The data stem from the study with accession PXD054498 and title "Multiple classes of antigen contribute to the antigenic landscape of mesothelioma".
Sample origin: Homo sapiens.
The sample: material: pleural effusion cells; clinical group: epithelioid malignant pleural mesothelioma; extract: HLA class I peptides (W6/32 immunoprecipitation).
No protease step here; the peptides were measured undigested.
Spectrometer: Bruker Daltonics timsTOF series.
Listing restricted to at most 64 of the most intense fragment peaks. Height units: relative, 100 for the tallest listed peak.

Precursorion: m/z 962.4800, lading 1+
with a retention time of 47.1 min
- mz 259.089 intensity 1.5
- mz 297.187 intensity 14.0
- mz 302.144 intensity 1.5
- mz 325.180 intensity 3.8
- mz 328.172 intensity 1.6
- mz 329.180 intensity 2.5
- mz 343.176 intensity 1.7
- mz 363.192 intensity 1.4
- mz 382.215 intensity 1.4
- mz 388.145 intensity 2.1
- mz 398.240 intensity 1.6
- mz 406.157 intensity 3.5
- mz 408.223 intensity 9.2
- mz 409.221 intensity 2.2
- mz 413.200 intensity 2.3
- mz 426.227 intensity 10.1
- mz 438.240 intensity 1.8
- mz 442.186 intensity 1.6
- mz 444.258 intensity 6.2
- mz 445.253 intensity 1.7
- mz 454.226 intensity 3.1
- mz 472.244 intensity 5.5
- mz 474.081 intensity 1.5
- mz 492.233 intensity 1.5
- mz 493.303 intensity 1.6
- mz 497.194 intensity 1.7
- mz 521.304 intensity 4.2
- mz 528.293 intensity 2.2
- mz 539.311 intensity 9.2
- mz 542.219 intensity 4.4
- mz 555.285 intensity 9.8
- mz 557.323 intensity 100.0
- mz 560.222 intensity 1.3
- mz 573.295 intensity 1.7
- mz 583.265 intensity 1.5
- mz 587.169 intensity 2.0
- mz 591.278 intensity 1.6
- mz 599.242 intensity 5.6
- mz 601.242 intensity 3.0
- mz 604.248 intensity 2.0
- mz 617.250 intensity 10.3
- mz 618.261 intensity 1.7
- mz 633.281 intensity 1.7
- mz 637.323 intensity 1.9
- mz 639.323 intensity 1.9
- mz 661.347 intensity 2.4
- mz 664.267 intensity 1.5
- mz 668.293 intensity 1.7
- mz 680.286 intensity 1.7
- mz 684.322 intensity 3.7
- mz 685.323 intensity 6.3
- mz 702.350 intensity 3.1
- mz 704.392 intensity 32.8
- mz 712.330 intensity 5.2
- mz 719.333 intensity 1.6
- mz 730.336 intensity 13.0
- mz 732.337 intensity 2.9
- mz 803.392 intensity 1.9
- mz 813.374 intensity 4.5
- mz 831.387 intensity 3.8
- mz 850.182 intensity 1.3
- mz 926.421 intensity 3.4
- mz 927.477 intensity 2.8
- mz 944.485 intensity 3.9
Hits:
* EEFPGGLTI (prob. 99%)
Modifications: none
Elemental formula: C44H67N9O15
Theoretical neutral mass: 961.4757 Da
Precursor error: -3.1 ppm
Share of listed intensity explained: 62%
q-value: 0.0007
Protein: 5'-3' exoribonuclease 1 (XRN1, Q8IZH2)
Taxon: Homo sapiens
Neutral mass: 961.473 Da
Marked peaks:
- b2, 259.09
- internal FPG, 302.14
- internal PGGL, 325.18
- internal GGLT, 329.18
- b3, 406.16
- internal PGGLT, 426.23
- y6-H2O, 539.31
- b5-H2O, 542.22
- y6, 557.32
- b5, 560.22
- b6-H2O, 599.24
- b6, 617.25
- b6 isotope, 618.26
- y7, 704.39
- b7-H2O, 712.33
- b7, 730.34
- a8, 803.39
- b8-H2O, 813.37
- b8, 831.39